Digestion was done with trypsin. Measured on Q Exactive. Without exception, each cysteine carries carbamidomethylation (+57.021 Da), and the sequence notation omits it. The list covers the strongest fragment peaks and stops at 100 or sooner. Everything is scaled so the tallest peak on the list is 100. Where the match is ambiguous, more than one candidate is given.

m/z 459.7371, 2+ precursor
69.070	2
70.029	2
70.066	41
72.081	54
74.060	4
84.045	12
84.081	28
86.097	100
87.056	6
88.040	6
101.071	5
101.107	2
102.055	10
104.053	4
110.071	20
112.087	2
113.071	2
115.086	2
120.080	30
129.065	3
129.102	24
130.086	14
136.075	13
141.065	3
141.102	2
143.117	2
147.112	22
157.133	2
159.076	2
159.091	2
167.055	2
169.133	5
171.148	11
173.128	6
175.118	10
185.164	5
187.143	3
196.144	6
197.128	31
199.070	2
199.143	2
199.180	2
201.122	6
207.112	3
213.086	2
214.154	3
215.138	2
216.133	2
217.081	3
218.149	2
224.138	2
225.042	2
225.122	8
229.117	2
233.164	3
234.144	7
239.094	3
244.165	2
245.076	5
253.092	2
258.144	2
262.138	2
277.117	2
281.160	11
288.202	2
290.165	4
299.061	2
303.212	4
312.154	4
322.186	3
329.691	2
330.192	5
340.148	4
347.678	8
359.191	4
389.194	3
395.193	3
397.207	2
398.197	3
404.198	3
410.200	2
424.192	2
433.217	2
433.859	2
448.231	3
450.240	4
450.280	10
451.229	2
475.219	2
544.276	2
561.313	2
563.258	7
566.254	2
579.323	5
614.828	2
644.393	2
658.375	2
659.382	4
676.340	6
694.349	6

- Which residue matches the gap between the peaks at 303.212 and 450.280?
  The two peaks differ by 147.068; this matches phenylalanine (F), residue mass 147.068.

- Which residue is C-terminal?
  The residue is lysine (K).

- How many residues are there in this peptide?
  7 amino acid residues.

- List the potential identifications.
  [-17.0265]-QLDEFRK (99%)

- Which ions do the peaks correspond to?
    86.097 Imm-L/I
  197.128 a2
  120.080 Imm-F
  84.081 Imm-K-17
  129.102 y1-18
  147.112 y1
  130.086 y1-17
  84.045 a1
  281.160 y4-18^2
  102.055 Imm-E
  450.280 y3
  225.122 b2
  347.678 y5^2
  676.340 y5-18
  88.040 Imm-D
  201.122 internal LD-28
  694.349 y5
  101.071 Imm-Q
  579.323 y4
  245.076 internal DE
  312.154 a3
  303.212 y2
  290.165 y4^2
  340.148 b3
  207.112 b2-18
  217.081 internal DE-28
  229.117 internal LD
  277.117 internal EF
  561.313 y4-18
  112.087 Imm-R-17
  101.107 Imm-K
  433.217 internal EFR

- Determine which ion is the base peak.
  It is Imm-L/I at m/z 86.097: the immonium ion of leucine or isoleucine.

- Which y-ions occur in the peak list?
  y1, y2, y3, y4 and y5.

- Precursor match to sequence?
  The deviation from the calculated m/z of 459.7376 is -1.1 ppm.

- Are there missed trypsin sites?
  n = 1; after R6.